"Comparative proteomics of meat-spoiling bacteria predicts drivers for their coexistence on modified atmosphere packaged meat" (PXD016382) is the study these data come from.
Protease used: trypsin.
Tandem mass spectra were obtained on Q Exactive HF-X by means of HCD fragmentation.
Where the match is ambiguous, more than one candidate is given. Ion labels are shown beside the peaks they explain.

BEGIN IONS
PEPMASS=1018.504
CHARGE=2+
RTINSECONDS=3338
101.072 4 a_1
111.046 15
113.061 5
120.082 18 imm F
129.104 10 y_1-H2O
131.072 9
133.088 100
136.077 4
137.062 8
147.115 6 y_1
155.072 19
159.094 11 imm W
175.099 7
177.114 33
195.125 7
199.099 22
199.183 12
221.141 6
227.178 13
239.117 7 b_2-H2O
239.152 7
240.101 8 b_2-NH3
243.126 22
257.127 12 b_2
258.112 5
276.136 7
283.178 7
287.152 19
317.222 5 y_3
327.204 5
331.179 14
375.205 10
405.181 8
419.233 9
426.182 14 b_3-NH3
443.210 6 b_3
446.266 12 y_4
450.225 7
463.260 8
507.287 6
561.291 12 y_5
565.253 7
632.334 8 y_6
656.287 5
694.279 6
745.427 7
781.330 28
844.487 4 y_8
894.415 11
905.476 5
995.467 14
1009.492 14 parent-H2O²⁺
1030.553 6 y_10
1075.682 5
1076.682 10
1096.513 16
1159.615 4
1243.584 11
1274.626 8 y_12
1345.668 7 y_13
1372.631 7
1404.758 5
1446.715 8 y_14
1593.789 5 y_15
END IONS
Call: QQWFTADEADVLAN(+0.98)EGLK - 90%
Matched intensity: 26% | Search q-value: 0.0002 | Residues whose order the peaks leave open: D7-E8, A9-D10, V11-L12, G16-L17